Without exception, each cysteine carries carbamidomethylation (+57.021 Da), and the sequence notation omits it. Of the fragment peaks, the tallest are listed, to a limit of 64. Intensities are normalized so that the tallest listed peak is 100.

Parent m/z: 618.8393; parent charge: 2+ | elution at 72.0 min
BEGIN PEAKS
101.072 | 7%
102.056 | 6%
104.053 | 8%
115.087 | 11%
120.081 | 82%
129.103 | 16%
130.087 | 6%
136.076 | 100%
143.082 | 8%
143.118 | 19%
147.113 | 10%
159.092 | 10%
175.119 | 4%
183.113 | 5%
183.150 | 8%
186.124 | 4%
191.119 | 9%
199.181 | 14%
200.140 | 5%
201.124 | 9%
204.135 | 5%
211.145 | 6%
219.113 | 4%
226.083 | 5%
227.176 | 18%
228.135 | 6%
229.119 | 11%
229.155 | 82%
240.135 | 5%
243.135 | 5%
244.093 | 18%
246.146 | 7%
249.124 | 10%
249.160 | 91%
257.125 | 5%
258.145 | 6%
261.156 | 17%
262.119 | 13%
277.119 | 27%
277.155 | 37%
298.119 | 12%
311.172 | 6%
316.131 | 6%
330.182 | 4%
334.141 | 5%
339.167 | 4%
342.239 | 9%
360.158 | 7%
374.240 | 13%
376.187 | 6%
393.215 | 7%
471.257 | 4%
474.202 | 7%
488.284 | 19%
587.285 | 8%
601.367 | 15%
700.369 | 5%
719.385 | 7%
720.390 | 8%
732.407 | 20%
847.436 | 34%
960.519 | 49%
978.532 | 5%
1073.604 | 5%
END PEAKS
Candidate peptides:
  YLIDMLNIGGK (prob. 0.99)
PTMs: none
Elemental formula: C56H93N13O16S
Theoretical neutral mass: 1235.6584 Da
Precursor mass error: +4.6 ppm
Explained intensity: 54%
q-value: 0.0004
Protein match: Enhancer of mRNA-decapping protein 4-like isoform X1 (LOC116289775, A0A6P8H813)
Fragment matches: y1 147.113 | y2 204.135 | y3 261.156 | y4 374.240 | y5 488.284 | y6 601.367 | y7 732.407 | y8 847.436 | y9 960.519 | y10 1073.604 | b2 277.155 | y1-H2O 129.103 | y1-NH3 130.087 | y2-H2O 186.124 | y5-NH3 471.257 | a2 249.160 | int(LI-CO) 199.181 | int(LN-CO) 200.140 | int(ID-CO) 201.124 | int(LI) 227.176 | int(LN) 228.135 | int(ID) 229.119 | int(IDM) 360.158 | int(DMLN) 474.202 | imm. M 104.053 | imm. Y 136.076

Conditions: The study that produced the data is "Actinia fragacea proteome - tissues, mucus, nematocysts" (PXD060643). This one is from Actinia fragacea. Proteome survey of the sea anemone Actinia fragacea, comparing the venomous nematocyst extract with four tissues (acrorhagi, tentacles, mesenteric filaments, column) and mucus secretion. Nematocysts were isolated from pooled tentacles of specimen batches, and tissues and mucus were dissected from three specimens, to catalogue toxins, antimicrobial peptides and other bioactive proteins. For digestion, trypsin was used. Instrument: Q Exactive HF; fragmentation: HCD.